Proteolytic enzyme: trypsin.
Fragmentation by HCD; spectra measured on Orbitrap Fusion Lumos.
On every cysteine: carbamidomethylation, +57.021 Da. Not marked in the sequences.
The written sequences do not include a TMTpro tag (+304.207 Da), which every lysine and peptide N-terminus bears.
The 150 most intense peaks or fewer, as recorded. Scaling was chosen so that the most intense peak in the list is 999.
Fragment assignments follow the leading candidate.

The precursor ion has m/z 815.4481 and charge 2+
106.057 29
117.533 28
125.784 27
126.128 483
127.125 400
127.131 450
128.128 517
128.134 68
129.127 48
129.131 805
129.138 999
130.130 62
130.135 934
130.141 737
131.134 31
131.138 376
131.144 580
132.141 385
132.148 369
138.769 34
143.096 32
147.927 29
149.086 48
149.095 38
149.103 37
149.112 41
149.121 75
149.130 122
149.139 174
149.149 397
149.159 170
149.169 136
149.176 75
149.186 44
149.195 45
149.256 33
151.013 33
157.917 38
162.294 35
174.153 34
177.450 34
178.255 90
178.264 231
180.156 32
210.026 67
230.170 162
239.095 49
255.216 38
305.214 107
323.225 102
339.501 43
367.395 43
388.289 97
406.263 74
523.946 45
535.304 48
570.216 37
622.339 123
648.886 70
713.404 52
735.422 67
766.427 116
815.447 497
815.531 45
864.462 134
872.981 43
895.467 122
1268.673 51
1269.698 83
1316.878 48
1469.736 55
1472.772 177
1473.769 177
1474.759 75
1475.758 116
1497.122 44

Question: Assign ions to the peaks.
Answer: 126.13 tag reporter, 127.13 tag reporter, 127.13 tag reporter, 128.13 tag reporter, 128.13 tag reporter, 129.13 tag reporter, 129.13 tag reporter, 129.14 tag reporter, 130.13 tag reporter, 130.14 tag reporter, 130.14 tag reporter, 131.13 tag reporter, 131.14 tag reporter, 131.14 tag reporter, 132.14 tag reporter, 132.15 tag reporter, 305.21 cleaved tag, 406.26 b(1), 535.30 b(2), 622.34 b(3), 648.89 b(6)++, 713.40 b(7)++, 735.42 b(4), 766.43 y(4), 815.45 precursor++, 864.46 b(5), 895.47 y(5)

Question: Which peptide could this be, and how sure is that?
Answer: TESIEKEGE, probability 99%

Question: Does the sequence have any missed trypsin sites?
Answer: Uncut after K6; total 1.

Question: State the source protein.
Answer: High mobility group nucleosome-binding domain-containing protein 3 (Hmgn3, Q9DCB1), residues 91 to 99.

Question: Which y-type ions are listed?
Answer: y4 and y5.